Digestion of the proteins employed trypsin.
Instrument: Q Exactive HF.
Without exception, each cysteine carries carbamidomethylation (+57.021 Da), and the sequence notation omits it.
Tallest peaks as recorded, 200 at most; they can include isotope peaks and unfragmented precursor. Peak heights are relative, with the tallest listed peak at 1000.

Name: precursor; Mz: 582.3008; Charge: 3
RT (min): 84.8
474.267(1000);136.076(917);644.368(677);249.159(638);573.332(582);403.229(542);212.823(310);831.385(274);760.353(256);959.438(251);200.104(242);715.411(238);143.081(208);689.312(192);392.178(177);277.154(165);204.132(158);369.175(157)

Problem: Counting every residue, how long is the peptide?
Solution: Residues: 19.

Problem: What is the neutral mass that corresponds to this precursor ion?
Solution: 1743.881 Da, i.e. (m/z − 1.00728) × 3.

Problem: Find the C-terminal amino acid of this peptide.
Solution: Lysine (K)

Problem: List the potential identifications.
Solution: YLDPEAAAAGAAAVAAQGK
ID confidence: secure, 99%

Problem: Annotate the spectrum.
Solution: 136.08 = Y immonium | 143.08 = int. AA | 200.10 = int. AQ | 204.13 = y2 | 249.16 = a2 | 277.15 = b2 | 369.18 = int. PEAA | 392.18 = b3 | 403.23 = y4 | 474.27 = y5 | 573.33 = y6 | 644.37 = y7 | 689.31 = b6 | 715.41 = y8 | 760.35 = b7 | 831.39 = b8 | 959.44 = b10

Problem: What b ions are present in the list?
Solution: b2, b3, b6, b7, b8 and b10.

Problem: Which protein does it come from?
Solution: 2,3-bisphosphoglycerate-dependent phosphoglycerate mutase (gpm, A0A4Y4B4A3, Microbacterium maritypicum), residues 230 to 248; the same sequence is also encoded elsewhere (other genes: 2).

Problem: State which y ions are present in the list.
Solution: y2, y4, y5, y6, y7 and y8.